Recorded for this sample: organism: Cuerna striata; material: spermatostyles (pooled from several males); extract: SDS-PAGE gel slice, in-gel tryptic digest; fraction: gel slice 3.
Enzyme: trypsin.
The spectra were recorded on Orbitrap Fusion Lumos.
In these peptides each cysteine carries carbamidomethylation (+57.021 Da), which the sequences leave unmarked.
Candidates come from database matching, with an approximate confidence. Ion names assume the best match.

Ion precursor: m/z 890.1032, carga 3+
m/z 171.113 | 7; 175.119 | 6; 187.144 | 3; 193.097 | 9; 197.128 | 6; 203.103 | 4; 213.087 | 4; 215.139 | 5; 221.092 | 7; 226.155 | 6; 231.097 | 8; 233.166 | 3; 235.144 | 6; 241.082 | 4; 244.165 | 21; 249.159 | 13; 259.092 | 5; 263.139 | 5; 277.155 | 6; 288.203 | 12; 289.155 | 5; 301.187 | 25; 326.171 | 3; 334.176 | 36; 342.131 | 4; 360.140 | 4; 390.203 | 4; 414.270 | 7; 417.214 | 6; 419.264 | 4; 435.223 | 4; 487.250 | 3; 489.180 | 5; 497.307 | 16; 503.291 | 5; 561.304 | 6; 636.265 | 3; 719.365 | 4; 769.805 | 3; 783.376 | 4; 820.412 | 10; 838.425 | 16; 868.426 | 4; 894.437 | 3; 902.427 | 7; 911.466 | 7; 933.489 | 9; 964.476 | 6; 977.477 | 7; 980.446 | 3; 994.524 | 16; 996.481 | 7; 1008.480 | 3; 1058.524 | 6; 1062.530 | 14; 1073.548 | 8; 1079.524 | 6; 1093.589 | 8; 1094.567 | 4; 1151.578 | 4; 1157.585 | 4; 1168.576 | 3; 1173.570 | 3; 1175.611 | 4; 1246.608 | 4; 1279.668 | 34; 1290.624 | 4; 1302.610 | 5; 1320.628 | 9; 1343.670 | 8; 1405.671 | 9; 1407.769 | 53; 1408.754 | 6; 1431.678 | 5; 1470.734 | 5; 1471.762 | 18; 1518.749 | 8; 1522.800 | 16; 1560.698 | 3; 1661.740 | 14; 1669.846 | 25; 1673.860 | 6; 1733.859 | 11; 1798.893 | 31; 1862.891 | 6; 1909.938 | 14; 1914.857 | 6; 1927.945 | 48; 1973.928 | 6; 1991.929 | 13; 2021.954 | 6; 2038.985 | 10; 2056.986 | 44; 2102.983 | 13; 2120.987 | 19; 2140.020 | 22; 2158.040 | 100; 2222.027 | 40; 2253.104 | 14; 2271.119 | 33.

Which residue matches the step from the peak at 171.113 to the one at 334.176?
Delta = 163.063; match: tyrosine (Y) (residue mass 163.063).

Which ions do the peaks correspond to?
y18-CH4SO at 2158.040, y12-CH4SO at 1407.769, y16-CH4SO at 1927.945, y17-CH4SO at 2056.986, y18 at 2222.027, b3 at 334.176, y11-CH4SO at 1279.668, y19-CH4SO at 2271.119, y15-CH4SO at 1798.893, y3 at 301.187, y2 at 244.165, y17 at 2120.987, y12 at 1471.762, y5-CH4SO at 497.307, y9-CH4SO at 994.524, y8-CH4SO at 838.425, y13-CH4SO at 1522.800, y16 at 1991.929, y17-H2O at 2102.983, y14 at 1733.859, y11 at 1343.670, y10-CH4SO at 1093.589, y8 at 902.427, y16++ at 996.481, y4 at 414.270, b2 at 171.113, y5 at 561.304, y16-CH4SO++ at 964.476, y16-H2O at 1973.928, y2-H2O at 226.155, y15 at 1862.891, y9 at 1058.524, int(TEEE) at 489.180, int(PED) at 342.131, int(TEE) at 360.140, int(GYLT) at 435.223, y10 at 1157.585

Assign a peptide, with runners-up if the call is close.
LGYLTEEEFDKWVRPEDM[Oxidation]LGPK
Probability correct: 99%